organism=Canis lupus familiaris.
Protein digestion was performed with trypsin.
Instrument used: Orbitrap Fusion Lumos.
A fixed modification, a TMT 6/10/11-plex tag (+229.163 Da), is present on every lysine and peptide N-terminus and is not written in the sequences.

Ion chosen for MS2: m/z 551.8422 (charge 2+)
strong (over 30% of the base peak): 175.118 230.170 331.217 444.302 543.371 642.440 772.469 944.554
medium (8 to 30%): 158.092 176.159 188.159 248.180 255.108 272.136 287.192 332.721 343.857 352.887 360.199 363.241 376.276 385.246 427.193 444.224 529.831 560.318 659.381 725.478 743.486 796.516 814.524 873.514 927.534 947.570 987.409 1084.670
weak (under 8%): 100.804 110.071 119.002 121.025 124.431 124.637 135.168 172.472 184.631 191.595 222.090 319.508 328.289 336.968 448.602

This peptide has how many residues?
It contains 8 residues.

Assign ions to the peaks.
175.118 -> y1 +R, 360.199 -> y3 +AN, 560.318 -> y5 +VT, 659.381 -> y6 +V, 772.469 -> y7 +L, 331.217 -> b1 +T, 444.302 -> b2 +L, 543.371 -> b3 +V, 642.440 -> b4 +V, 743.486 -> b5 +T, 814.524 -> b6 +A, 158.092 -> y1-17, 272.136 -> y2-17, 444.224 -> y4-17, 725.478 -> b5-18, 796.516 -> b6-18, 230.170 -> cleaved tag

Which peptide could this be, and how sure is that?
1. TLVVTANR	99%

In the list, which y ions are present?
y1, y3, y5, y6 and y7.